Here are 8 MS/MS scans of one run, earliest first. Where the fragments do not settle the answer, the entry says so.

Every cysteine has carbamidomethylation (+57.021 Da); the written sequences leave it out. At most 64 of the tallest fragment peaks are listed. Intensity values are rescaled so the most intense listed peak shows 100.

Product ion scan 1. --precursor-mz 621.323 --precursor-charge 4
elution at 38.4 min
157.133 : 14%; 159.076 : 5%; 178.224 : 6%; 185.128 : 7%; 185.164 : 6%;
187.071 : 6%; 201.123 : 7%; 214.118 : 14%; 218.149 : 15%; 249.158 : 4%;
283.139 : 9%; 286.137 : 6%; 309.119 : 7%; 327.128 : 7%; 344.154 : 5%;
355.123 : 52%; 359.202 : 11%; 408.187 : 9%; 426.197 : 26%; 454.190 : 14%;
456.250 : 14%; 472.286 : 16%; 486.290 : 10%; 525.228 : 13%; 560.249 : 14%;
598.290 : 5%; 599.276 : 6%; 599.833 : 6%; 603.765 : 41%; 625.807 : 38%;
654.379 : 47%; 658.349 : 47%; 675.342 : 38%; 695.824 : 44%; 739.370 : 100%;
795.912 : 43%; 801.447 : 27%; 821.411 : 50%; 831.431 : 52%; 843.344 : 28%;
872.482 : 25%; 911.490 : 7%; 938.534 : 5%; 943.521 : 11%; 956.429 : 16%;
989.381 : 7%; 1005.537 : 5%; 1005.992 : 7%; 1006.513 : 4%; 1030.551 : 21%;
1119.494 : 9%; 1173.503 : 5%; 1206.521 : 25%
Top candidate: IRTTERDGYSAVQLAYGEISPR [probable, 90%]
Bonds covered: 9 of 21
From protein: Large ribosomal subunit protein uL3 (rplC, A0QSD1)
Observed mass: 2481.263 Da
Peak labels: [(359.202, "y3"), (658.349, "y6"), (821.411, "y7"), (1005.537, "y9"), (472.286, "b4"), (625.807, "b11(2+)"), (675.342, "b12(2+)"), (739.370, "b13(2+)"), (795.912, "b14(2+)"), (831.431, "b15(2+)"), (1005.992, "b18(2+)")]

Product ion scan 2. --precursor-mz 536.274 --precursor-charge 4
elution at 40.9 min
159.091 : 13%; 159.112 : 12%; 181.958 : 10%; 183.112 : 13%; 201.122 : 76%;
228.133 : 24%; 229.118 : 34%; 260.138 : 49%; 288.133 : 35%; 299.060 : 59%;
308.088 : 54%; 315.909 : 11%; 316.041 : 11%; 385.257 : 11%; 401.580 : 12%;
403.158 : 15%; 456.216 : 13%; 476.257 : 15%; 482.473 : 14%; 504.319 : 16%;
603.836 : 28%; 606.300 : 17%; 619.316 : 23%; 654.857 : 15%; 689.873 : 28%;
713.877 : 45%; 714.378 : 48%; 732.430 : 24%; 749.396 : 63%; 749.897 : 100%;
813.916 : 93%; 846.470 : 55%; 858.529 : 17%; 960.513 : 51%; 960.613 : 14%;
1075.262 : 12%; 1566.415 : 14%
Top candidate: TWDLEAGYIQRSEHALPR [probable, 90%]
Bonds covered: 7 of 17
From protein: Flavin-binding monooxygenase (MSMEI_1992, I7FI54)
Observed mass: 2141.067 Da
Peak labels: [(385.257, "y3"), (603.836, "y10(2+)"), (713.877, "y12(2+)"), (476.257, "y12(3+)"), (749.396, "y13(2+)"), (813.916, "y14(2+)"), (288.133, "b2"), (403.158, "b3"), (260.138, "a2"), (159.091, "imm(W)"), (714.378, "y12(2+) iso1"), (749.897, "y13(2+) iso1")]

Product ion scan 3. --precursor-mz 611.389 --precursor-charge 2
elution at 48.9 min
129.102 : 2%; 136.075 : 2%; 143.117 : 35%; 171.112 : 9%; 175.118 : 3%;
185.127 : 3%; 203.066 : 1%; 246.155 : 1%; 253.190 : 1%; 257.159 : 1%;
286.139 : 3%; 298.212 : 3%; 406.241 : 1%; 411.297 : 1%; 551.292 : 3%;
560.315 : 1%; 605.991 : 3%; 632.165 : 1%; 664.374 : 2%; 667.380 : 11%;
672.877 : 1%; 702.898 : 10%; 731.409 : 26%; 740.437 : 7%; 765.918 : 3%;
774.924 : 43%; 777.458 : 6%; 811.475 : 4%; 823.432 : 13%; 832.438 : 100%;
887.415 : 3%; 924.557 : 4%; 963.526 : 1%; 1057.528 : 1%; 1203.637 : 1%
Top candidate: ALIIAPNLVAAR [probable, 90%]
Bonds covered: 6 of 11
From protein: Virulence factor mce family protein (MSMEG_5897, A0R4N5)
Observed mass: 1220.763 Da
Peak labels: [(175.118, "y1"), (246.155, "y2"), (740.437, "y7"), (811.475, "y8"), (406.241, "y8(2+)"), (924.557, "y9"), (185.127, "b2"), (298.212, "b3"), (411.297, "b4")]
Probably co-isolated: GIDSGAITRADLLNYVR/3 at m/z 612.00, with b2 171.112, b3 286.139, y4 551.292, y5 664.374, y6 777.458, y8 963.526, b11 1057.528

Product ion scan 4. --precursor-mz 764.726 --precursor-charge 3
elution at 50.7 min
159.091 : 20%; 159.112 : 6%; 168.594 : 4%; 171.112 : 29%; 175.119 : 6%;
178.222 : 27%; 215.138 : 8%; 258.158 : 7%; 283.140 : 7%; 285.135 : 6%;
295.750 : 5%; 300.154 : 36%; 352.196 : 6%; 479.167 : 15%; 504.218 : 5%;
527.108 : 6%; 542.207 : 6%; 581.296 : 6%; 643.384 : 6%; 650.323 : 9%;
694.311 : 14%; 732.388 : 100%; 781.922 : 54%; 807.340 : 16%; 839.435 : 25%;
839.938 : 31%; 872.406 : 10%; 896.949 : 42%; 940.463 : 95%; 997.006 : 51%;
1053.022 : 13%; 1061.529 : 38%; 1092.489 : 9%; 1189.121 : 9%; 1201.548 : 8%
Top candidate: AVELSDDVPAYGRFELAVNAR [probable, 90%]
Bonds covered: 9 of 20
From protein: Isoleucine--tRNA ligase (ileS, A0QX46)
Observed mass: 2291.156 Da
Peak labels: [(175.119, "y1"), (643.384, "y6"), (732.388, "y13(2+)"), (781.922, "y14(2+)"), (839.435, "y15(2+)"), (896.949, "y16(2+)"), (940.463, "y17(2+)"), (997.006, "y18(2+)"), (1061.529, "y19(2+)"), (171.112, "b2"), (300.154, "b3"), (1053.022, "y19-NH3(2+)"), (839.938, "y15(2+) iso1")]

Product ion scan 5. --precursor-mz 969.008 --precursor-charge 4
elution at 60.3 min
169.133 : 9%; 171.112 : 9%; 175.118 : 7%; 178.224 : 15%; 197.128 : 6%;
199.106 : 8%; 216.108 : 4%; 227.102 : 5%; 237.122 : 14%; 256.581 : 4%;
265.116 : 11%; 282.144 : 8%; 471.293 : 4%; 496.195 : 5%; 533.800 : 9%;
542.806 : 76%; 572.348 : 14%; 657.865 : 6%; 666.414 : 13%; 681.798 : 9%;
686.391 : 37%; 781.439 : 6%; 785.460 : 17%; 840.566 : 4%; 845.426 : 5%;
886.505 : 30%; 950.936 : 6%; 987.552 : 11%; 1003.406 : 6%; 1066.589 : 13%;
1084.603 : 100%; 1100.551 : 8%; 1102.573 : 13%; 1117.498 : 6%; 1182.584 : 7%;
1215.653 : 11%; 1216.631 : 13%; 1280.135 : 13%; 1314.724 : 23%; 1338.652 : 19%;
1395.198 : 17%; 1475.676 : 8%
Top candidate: TYLGVDPVKELVPVYPTCHYVMGGIPTTVNGQVLR [probable, 90%]
Bonds covered: 13 of 34
From protein: Succinate dehydrogenase flavoprotein subunit (sdhA, I7FYK4)
Observed mass: 3872.003 Da
Peak labels: [(175.118, "y1"), (572.348, "y5"), (686.391, "y6"), (785.460, "y7"), (886.505, "y8"), (987.552, "y9"), (1084.603, "y10"), (542.806, "y10(2+)"), (1100.551, "y20(2+)"), (1280.135, "y23(2+)"), (265.116, "b2"), (1102.573, "b10"), (1215.653, "b11"), (1314.724, "b12"), (657.865, "b12(2+)"), (1338.652, "b24(2+)"), (1395.198, "b25(2+)"), (1066.589, "y10-H2O"), (533.800, "y10-H2O(2+)"), (237.122, "a2"), (169.133, "int PV-CO"), (171.112, "int LG"), (197.128, "int PV"), (199.106, "int PT"), (496.195, "int PTCH"), (666.414, "int PVKELV")]

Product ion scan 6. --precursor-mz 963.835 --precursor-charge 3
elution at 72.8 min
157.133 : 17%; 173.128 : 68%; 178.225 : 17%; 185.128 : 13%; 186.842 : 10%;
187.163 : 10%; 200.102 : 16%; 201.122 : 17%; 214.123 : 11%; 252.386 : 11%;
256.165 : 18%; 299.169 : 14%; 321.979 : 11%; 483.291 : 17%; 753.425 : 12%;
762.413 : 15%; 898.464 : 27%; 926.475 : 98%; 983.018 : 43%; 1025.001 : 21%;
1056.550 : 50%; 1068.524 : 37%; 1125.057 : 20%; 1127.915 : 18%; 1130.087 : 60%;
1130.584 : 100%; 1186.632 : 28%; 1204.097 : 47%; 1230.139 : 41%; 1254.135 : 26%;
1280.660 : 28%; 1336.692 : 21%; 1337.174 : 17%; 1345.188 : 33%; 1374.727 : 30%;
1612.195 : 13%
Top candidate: TVETSLFFLGNSVYFPSGFAPSLRPR [probable, 90%]
Bonds covered: 8 of 25
From protein: Phosphoesterase PA-phosphatase related protein (MSMEI_0618, I7G3N2)
Observed mass: 2888.483 Da
Peak labels: [(926.475, "y17(2+)"), (983.018, "y18(2+)"), (1056.550, "y19(2+)"), (1130.087, "y20(2+)"), (1186.632, "y21(2+)"), (1230.139, "y22(2+)"), (1280.660, "y23(2+)"), (1345.188, "y24(2+)"), (201.122, "b2"), (173.128, "a2"), (1130.584, "y20(2+) iso1")]

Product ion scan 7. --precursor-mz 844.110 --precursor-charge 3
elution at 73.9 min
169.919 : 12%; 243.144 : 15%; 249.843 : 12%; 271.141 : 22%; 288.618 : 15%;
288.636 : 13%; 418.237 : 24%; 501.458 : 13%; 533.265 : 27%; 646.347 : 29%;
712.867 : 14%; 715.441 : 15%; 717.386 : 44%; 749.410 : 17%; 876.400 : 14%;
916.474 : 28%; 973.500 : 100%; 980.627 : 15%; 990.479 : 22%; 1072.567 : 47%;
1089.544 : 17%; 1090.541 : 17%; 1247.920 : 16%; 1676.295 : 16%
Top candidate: LASDEFDVLVVGGGVVGAGAALDAATR [probable, 90%]
Bonds covered: 9 of 26
Observed mass: 2529.308 Da
Peak labels: [(418.237, "y4"), (533.265, "y5"), (646.347, "y6"), (717.386, "y7"), (916.474, "y10"), (973.500, "y11"), (1072.567, "y12"), (990.479, "b9"), (1089.544, "b10"), (712.867, "y17-NH3(2+)"), (271.141, "int VGGG"), (1090.541, "b10 iso1")]

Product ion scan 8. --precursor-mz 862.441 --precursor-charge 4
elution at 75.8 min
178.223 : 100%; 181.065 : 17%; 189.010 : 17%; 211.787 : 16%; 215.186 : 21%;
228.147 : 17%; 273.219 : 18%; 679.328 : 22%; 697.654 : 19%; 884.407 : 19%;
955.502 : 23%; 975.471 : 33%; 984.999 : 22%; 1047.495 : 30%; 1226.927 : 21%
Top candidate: [Acetyl]-TRPSTANGGYPNVVVTAVTATTSIAPDIESTWK [possible, 60%]; or none of these [possible, 40%]
Observed mass: 3445.735 Da
Peak labels: [(975.471, "y8"), (884.407, "b9"), (1047.495, "b10"), (679.328, "b13(2+)"), (955.502, "b19-H2O(2+)")]

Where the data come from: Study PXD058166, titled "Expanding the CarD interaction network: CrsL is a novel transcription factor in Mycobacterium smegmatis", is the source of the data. The sample analysed here came from Mycolicibacterium smegmatis. Digestion enzyme: trypsin. The mass spectrometer used was Orbitrap Fusion Lumos, with HCD as the fragmentation method.